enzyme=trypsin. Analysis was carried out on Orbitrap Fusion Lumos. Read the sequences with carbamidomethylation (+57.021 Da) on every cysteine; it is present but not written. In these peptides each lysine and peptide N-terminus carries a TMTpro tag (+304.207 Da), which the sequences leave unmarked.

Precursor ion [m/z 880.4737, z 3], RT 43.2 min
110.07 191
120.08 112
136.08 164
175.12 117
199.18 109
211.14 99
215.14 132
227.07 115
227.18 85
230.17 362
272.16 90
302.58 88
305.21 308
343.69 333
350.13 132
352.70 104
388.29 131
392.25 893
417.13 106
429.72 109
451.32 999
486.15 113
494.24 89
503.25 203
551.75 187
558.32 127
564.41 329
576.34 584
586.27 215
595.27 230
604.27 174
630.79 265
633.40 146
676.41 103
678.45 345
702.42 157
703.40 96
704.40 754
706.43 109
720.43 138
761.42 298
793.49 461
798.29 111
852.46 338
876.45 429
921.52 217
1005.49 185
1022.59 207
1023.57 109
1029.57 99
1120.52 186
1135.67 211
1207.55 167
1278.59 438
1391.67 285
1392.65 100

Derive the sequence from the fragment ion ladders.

At charge 3+, a precursor m/z of 880.4737 gives a neutral mass of 2638.399 Da.

Reading the y ions from the C-terminus, with water plus a proton (19.018) as the start:
y1 451.32: +432.30 = K(+304.21)
y2 564.41: +113.09 = L/I
y3 678.45: +114.04 = N
y4 793.49: +115.04 = D
y6 1022.59: +229.10 = a gap that could be Q + T
y7 1135.67: +113.08 = L/I
Beyond the last y ion, up to the whole peptide (MH+): 1503.74 = an unresolved gap

Take a proton (1.007) as the start and read the b series from the N-terminus:
b1 392.25: +391.24 = S with the terminal +304.21
b3 576.34: +184.09 = a gap that could be P + S
b4 704.40: +128.06 = Q
b5 761.42: +57.02 = G
b6 876.45: +115.03 = D
b7 1005.49: +129.04 = E
b8 1120.52: +115.03 = D
b9 1207.55: +87.03 = S
b10 1278.59: +71.04 = A
b11 1391.67: +113.08 = L/I

Joining the ladders at b 1391.67 and y 1135.67: 113.07 = L/I

Combined: S[184.09 Da]QGDEDSALLL[229.10 Da]DNLK. These steps give only the mass of each gap. Each L may be isoleucine.

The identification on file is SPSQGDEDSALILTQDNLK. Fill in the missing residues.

184.09 Da is PS, whose residues add up to 184.085.
229.10 Da is TQ, whose residues add up to 229.106.
The peptide's calculated mass is 2638.395 Da.

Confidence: 99%
Peak labels: 451.32 = y1 | 564.41 = y2 | 678.45 = y3 | 793.49 = y4 | 1022.59 = y6 | 1135.67 = y7 | 392.25 = b1 | 576.34 = b3 | 704.40 = b4 | 761.42 = b5 | 876.45 = b6 | 1005.49 = b7 | 1120.52 = b8 | 1207.55 = b9 | 1278.59 = b10 | 1391.67 = b11 | 199.18 = int LI-CO | 227.18 = int LI | 272.16 = int SAL | 305.21 = tag ion